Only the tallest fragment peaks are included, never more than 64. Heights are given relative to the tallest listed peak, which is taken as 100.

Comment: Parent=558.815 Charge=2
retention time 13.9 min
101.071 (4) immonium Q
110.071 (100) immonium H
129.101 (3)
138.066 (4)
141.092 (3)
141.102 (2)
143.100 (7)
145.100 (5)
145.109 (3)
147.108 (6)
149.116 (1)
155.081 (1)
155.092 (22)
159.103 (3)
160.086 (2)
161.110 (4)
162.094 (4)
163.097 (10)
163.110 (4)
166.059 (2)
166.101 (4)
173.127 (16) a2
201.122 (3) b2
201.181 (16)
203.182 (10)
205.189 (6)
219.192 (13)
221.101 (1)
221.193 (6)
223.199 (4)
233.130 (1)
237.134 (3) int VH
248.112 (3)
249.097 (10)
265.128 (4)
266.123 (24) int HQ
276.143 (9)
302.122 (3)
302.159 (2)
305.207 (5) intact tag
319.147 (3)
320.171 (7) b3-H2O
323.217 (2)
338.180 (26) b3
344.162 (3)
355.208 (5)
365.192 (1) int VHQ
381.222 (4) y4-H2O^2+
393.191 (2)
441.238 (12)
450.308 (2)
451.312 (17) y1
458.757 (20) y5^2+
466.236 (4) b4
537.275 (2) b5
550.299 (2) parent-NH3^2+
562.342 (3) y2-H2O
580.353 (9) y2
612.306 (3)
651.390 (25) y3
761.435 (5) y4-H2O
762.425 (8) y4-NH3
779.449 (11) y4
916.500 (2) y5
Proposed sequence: TVHQAEK[iTRAQ8plex] - 0.95
Modified residues: an iTRAQ 8-plex tag on K7 | Formula: C41[13C]7H81N14[15N]O15 | Calculated monoisotopic mass: 1115.6242 Da | Share of listed intensity explained: 59% | Cleavages seen: 5 of 6

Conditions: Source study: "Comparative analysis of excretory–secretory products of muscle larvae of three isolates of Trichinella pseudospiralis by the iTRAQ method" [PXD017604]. The material is from Trichinella pseudospiralis. Conditions of this sample: material: excretory-secretory products of muscle larvae; time: muscle larva stage; isolates mixed: USA, Australia, Russia (2 channels each). Digest: trypsin. For these measurements the instrument was Q Exactive.